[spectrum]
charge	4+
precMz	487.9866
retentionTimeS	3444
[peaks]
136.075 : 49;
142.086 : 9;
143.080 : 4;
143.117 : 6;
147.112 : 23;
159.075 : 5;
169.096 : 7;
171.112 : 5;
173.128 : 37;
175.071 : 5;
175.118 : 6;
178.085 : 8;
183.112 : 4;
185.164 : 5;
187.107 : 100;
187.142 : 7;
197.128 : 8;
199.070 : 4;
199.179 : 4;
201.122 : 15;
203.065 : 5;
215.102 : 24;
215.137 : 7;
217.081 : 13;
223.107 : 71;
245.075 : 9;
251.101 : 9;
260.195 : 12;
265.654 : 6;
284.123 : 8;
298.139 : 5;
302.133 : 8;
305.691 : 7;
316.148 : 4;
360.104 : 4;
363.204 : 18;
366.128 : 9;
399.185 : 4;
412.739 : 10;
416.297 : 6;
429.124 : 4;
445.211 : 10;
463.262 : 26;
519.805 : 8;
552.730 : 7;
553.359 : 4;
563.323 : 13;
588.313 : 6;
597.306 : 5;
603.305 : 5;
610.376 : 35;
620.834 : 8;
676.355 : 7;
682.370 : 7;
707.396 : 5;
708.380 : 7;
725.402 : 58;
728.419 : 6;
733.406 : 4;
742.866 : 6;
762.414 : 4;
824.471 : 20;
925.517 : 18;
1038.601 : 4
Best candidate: DVSYDEDSITVDGHRIK
Confidence: 99%
Mods: none | Elemental formula: C82H129N23O32 | Calculated mass: 1947.9174 Da | Mass error: -0.1 ppm | Explained intensity: 84% | Cleavages seen: 14 of 16 | Stretches of unproven order: D1-V2, D5-E6
Identified fragments: y1 = 147.112, y2 = 260.195, y3 = 416.297, y4 = 553.359, y5 = 610.376, y5 2+ = 305.691, y6 = 725.402, y6 2+ = 363.204, y7 = 824.471, y7 2+ = 412.739, y8 = 925.517, y8 2+ = 463.262, y9 = 1038.601, y9 2+ = 519.805, y10 2+ = 563.323, y11 2+ = 620.834, y13 2+ = 742.866, b2 = 215.102, b3 = 302.133, y6-H2O = 707.396, y6-NH3 = 708.380, y12-H2O 2+ = 676.355, b3-H2O = 284.123, a2 = 187.107, int. SI-CO = 173.128, int. DS-CO = 175.071, int. SI-H2O = 183.112, int. IT-CO = 187.142, int. IT-H2O = 197.128, int. SI = 201.122, int. DS = 203.065, int. IT = 215.137, int. DE-CO = 217.081, int. SY-CO = 223.107, int. DE = 245.075, int. SY = 251.101, int. DSI-H2O = 298.139, int. DSI = 316.148, int. DED = 360.104, int. SYD = 366.128, Imm-Y = 136.075

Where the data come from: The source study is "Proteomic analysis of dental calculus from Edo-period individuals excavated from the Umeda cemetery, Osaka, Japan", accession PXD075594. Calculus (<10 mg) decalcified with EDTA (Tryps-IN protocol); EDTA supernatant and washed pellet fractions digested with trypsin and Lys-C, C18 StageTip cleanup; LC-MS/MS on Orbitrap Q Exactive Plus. Conditions of this sample: organism: Homo sapiens; material: dental calculus (archaeological). Proteolysis: trypsin. Fragmentation was carried out by HCD, with Q Exactive Plus as the instrument.